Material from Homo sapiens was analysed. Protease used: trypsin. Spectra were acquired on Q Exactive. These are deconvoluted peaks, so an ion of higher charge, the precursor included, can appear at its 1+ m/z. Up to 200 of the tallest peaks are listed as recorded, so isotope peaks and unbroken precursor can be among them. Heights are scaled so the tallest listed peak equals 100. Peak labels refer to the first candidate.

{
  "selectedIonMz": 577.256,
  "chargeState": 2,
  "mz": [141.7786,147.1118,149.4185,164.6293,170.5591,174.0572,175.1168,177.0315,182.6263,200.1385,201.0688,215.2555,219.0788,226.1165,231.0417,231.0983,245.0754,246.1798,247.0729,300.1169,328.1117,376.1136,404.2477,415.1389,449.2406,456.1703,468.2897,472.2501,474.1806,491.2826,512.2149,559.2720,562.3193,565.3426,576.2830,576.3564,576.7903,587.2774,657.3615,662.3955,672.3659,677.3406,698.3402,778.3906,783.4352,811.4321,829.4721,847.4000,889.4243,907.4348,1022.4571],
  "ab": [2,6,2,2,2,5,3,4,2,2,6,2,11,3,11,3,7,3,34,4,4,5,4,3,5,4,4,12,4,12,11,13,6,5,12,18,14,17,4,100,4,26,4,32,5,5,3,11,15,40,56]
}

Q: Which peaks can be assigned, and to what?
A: 147.1118 is y1 +K | 246.1798 is y2 +V | 404.2477 is y4 +SA | 491.2826 is y5 +S | 562.3193 is y6 +A | 677.3406 is y7 +D | 778.3906 is y8 +T | 907.4348 is y9 +E | 1022.4571 is y10 +D | 247.0729 is b2 +MD | 376.1136 is b3 +E | 889.4243 is y9-H2O | 219.0788 is a2 | 231.0983 is internal ET | 245.0754 is internal DE

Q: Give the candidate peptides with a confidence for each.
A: MDETDASSAVK, 99%